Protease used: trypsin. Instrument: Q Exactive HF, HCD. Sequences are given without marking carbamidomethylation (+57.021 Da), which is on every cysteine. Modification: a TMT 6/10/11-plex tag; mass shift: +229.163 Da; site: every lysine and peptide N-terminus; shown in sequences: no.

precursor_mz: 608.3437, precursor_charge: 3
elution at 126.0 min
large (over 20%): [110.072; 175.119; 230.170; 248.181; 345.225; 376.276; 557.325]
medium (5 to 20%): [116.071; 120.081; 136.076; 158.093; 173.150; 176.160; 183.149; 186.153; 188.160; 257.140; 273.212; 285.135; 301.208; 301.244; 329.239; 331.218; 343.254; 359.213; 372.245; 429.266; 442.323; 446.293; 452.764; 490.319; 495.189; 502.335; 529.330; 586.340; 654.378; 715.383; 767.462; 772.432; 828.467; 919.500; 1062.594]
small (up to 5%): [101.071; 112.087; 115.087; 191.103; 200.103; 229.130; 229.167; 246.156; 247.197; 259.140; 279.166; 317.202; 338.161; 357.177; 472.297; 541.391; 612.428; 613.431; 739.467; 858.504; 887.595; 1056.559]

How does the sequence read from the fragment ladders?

With m/z 608.3437 and charge 3+, the precursor has a neutral mass of 1822.009 Da.

y-ion ladder, read starting at the C-terminus, from H2O plus a proton (19.018):
y1 175.119: +156.101 = R
y2 246.156: +71.037 = A
y3 345.225: +99.069 = V
y(n) 772.432: +427.207 = a gap (residues unknown)
y(n) 919.500: +147.068 = F
y(n) 1056.559: +137.059 = H
Delta (MH+ - last y): 766.46 = a gap (residues unknown)

Reading from the N-terminal end, the b series starts at a proton (1.007):
b1 301.208: +300.201 = A with the terminal +229.16
b2 372.245: +71.037 = A
b3 429.266: +57.021 = G
b4 557.325: +128.059 = Q
b5 654.378: +97.053 = P
b6 767.462: +113.084 = L/I

Sequence with mass gaps: AAGQPLHF<427.207>VAR. Mass does not tell L from I, so L stands for either.

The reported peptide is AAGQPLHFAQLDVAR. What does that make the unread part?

AQLD weighs 427.207, for the gap of 427.207.
Calculated mass 1822.005 Da; observed 1822.009 Da.

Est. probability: 99%
Peaks accounted for:
y1 +R 175.119
y2 +A 246.156
y3 +V 345.225
y7 772.432
y8 +F 919.500
y9 +H 1056.559
b1 +A 301.208
b2 +A 372.245
b3 +G 429.266
b4 +Q 557.325
b5 +P 654.378
b6 +L 767.462
b7++ +H 452.764
y1-NH3 158.093
y2-NH3 229.130
a1 273.212
a4 529.330
a6 739.467
int AQ 200.103
int HF-CO 257.140
int HF 285.135
int QLD 357.177
immonium Q 101.071
immonium H 110.072
immonium R-NH3 112.087
immonium F 120.081
tag ion 230.170